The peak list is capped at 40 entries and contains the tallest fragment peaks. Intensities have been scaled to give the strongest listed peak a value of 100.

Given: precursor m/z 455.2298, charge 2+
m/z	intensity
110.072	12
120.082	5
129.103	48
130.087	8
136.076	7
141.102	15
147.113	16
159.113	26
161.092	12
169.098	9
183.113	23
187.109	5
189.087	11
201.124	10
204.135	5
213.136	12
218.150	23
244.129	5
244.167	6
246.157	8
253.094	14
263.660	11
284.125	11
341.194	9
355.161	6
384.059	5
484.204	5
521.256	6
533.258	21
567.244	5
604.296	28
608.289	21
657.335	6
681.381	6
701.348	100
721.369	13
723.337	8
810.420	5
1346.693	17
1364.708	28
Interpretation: no peptide assigned
Observed mass: 908.445 Da

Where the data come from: Organism: Bacillus subtilis subsp. subtilis str. 168. Proteins were cut into peptides with trypsin. The measurements were made on Q Exactive.